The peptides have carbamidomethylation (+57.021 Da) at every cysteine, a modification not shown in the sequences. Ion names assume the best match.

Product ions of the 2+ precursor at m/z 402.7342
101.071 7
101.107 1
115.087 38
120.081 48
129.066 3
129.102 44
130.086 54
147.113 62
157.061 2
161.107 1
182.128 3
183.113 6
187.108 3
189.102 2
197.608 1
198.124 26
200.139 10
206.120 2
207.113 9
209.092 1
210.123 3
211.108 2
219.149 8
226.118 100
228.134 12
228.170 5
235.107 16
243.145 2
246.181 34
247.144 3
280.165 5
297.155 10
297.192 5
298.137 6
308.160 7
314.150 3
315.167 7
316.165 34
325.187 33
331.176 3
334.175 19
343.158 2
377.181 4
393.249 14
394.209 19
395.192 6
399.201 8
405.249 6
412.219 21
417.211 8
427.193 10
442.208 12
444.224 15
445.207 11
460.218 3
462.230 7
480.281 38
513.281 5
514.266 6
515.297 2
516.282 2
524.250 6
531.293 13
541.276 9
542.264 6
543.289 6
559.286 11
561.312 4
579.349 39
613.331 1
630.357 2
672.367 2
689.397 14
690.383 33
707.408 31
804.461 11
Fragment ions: y1 +K (147.113), y2 +V (246.181), y3 +F (393.249), y5 +SV (579.349), y6 +Q (707.408), b2 +PQ (226.118), b4 +SV (412.219), b5 +F (559.286), y1-H2O (129.102), y1-NH3 (130.086), y2-H2O (228.170), y6-H2O (689.397), y6-NH3 (690.383), b2-NH3 (209.092), b4-H2O (394.209), b4-NH3 (395.192), b5-H2O (541.276), b5-NH3 (542.264), a2 (198.124), a5 (531.293), p (804.461), SV internal (187.108), VF-CO internal (219.149), VF internal (247.144), QSV-H2O internal (297.155), QSV internal (315.167), SVF-H2O internal (316.165), SVF internal (334.175), immonium Q (101.071), immonium K (101.107), immonium F (120.081)
Top hit: PQSVFVK
P(correct): 0.35
Not ruled out: QPVSFVK 0.20; QPSVFVK 0.15
The peaks leave doubt about the order of one residue pair.

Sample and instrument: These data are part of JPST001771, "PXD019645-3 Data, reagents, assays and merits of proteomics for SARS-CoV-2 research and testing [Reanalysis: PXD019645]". The sample: material: cells. The proteins had been digested by trypsin. Recorded on Orbitrap Fusion Lumos.